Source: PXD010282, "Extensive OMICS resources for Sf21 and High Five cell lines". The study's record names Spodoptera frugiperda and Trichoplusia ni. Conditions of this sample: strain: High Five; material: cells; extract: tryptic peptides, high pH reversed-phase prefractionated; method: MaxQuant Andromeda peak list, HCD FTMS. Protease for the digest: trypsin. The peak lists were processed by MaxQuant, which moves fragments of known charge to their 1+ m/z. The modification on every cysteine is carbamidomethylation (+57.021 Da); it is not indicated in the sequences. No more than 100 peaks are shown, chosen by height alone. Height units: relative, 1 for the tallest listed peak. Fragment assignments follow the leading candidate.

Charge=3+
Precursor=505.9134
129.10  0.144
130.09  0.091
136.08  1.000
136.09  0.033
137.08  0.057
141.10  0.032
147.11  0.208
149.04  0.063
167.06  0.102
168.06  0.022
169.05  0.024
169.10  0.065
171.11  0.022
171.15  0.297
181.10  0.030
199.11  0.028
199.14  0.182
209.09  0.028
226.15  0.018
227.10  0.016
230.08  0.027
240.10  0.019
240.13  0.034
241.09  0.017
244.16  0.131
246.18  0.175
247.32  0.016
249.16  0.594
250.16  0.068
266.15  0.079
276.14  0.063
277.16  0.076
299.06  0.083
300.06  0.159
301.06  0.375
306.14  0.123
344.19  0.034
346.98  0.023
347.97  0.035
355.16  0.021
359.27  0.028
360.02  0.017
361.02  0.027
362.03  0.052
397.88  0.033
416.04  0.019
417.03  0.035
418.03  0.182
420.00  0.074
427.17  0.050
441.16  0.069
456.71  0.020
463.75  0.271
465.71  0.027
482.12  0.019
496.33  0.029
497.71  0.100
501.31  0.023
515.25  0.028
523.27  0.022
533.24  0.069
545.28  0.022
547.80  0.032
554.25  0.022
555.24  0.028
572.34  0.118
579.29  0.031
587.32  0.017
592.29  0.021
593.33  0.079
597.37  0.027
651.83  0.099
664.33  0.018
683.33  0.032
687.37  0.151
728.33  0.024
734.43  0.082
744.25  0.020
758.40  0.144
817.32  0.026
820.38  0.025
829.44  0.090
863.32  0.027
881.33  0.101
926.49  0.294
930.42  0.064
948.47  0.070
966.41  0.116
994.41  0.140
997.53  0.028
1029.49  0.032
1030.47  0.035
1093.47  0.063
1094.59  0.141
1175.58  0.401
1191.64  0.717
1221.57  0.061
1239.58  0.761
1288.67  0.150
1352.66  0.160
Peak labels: 147.11: y1 +K, 246.18: y2 +V, 359.27: y3 +L, 496.33: y4 +H, 597.37: y5 +T, 734.43: y6 +H, 1239.58: y11, 1352.66: y12 +L, 277.16: b2 +YL, 129.10: y1-18, 130.09: y1-17, 1175.58: y11-64, 1221.57: y11-18, 1288.67: y12-64, 1093.47: b10-64, 249.16: a2, 230.08: internal GGD, 136.08: imm Y, 137.08: imm Y iso1, 250.16: a2 iso1
Top candidate: YLGGDM[+15.9949]EHTHLVK (near certain)
Modifications: oxidation on M6; Calculated mass: 1514.7188 Da; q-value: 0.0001; Order not shown by the fragments: G3-E7